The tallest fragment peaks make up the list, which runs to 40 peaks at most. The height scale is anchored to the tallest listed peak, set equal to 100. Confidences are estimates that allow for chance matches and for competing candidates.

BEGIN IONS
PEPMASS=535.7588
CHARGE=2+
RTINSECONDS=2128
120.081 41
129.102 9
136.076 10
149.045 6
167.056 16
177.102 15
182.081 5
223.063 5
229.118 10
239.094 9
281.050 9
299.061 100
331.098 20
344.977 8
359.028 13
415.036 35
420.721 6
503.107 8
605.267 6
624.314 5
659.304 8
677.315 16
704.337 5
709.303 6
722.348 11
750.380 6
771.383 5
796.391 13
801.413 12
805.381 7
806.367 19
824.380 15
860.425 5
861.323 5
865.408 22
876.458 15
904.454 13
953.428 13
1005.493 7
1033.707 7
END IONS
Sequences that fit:
1) FPHHGTFEV, 90%
Modified residues: none
Theoretical neutral mass: 1069.4981 Da
Mass error: +4.6 ppm
Backbone bonds with an ion: 3 of 8
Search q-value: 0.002
Protein match: Mediator of RNA polymerase II transcription subunit 17 (MED17, Q9NVC6)
Residues: 216-224
Organism: Homo sapiens
Residues the ladder does not order: F1-T6
Labelled peaks: imm F at 120.08, b7-H2O at 806.37, b6 at 677.32, b7 at 824.38, a7 at 796.39, b8 at 953.43, y2-H2O at 229.12, b6-H2O at 659.30
Looks chimeric with: GFDERVTVM[Oxidation], 2+, precursor 535.26. Ions: b5 at 605.27, b6 at 704.34, y6 at 750.38, b7 at 805.38, y7 at 865.41, b8 at 904.45

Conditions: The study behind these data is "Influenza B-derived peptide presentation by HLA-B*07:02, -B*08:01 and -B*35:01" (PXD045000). Sample source (organism): Homo sapiens. The study identifies influenza B virus peptides presented by HLA-B*07:02, -B*08:01 and -B*35:01, using C1R B-lymphoblastoid cells transfected with each allele, infected with influenza B or left uninfected, and profiling HLA class I immunopeptidomes. This deposit holds the uninfected C1R.B*07:02 and C1R.B*35:01 samples, each split into 9 peptide fraction pools. Recorded for this sample: strain: C1R.B*35:01; material: B-lymphoblastoid cells; genotype: transfected with HLA-B*35:01; treatment: uninfected; extract: HLA class I peptides immunopurified with W6/32 antibody; fraction: pool 8. Digestion enzyme: none used. MS/MS acquired on Q Exactive.